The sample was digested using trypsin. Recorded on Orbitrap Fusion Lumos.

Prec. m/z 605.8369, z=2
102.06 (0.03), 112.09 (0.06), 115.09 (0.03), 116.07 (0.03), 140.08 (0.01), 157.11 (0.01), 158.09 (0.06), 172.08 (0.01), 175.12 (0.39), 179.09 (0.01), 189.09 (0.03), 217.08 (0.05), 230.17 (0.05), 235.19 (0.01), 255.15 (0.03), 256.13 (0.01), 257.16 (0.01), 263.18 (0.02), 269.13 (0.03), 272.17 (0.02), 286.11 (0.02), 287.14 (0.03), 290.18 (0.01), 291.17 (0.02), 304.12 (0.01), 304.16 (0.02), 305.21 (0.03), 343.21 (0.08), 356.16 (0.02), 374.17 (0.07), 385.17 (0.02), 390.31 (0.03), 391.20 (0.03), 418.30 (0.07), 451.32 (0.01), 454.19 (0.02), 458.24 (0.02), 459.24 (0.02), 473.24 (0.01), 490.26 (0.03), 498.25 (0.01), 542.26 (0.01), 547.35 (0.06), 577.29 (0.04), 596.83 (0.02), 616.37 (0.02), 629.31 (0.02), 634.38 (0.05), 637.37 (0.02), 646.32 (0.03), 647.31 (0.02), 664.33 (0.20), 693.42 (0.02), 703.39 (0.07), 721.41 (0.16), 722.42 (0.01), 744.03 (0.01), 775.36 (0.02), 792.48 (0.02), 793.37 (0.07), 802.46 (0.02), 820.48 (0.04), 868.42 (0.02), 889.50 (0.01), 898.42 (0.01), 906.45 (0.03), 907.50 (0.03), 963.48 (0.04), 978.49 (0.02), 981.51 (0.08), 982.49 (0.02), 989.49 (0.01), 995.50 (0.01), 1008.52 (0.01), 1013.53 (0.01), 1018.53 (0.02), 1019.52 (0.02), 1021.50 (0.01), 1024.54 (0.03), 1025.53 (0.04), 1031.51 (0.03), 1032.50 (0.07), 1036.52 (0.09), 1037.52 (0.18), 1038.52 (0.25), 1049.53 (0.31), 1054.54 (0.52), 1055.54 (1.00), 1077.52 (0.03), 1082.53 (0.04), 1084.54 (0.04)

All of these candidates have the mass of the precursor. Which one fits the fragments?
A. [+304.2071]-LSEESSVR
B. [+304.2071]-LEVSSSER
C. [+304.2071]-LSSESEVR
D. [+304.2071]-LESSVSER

Final answer: D, [+304.2071]-LESSVSER. Matched b and y ions: 5 for A, 9 for B, 5 for C and 13 for D.

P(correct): 99%
Matched peaks: imm(E) at 102.06, imm(R-NH3) at 112.09, y1-H2O at 157.11, y1-NH3 at 158.09, y1 at 175.12, internal ESS-H2O at 286.11, y2-NH3 at 287.14, internal ESS at 304.12, y2 at 304.16, tag ion at 305.21, y3-NH3 at 374.17, a1 at 390.31, y3 at 391.20, b1 at 418.30, y4-NH3 at 473.24, y4 at 490.26, b2 at 547.35, y5 at 577.29, precursor-H2O++ at 596.83, b3-H2O at 616.37, b3 at 634.38, y6-H2O at 646.32, y6-NH3 at 647.31, y6 at 664.33, b4-H2O at 703.39, b4 at 721.41, y7-H2O at 775.36, a5 at 792.48, y7 at 793.37, b5-H2O at 802.46, b5 at 820.48, b6-H2O at 889.50, b6 at 907.50, b7-H2O at 1018.53